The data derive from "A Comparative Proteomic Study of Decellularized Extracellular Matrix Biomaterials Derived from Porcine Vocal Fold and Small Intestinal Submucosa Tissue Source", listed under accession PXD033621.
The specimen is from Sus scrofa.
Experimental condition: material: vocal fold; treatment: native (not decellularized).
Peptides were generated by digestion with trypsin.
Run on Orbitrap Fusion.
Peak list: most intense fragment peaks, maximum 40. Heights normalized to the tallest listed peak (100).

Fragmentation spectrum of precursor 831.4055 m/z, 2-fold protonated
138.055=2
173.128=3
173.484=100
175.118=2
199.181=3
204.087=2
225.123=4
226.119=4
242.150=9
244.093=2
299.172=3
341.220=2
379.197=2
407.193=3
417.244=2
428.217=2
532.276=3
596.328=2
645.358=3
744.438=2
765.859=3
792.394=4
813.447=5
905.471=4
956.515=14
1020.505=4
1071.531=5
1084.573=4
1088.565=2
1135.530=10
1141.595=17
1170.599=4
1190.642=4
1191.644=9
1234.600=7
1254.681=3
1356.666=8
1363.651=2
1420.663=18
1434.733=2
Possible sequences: {"LQGEVDDLM[+15.9949]LDLER": "almost certain"}
Chemical formula: C69H116N18O27S | Calculated mass: 1660.7978 Da | Precursor mass error: -0.8 ppm | Cleavages seen: 11 of 13 | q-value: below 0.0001 | Precursor neutral mass: 1660.796 Da | Order not fixed by the main ion series: L1-Q2, L12-E13
Identified fragments:
175.118 y(1)
417.244 y(3)
532.276 y(4)
645.358 y(5)
792.394 y(6)
905.471 y(7)
1020.505 y(8)
1135.530 y(9)
1234.600 y(10)
1363.651 y(11)
1420.663 y(12)
242.150 b(2)
299.172 b(3)
428.217 b(4)
1071.531 y(9)-CH4SO
1170.599 y(10)-CH4SO
1356.666 y(12)-CH4SO
765.859 y(13)-H2O 2+
225.123 b(2)-NH3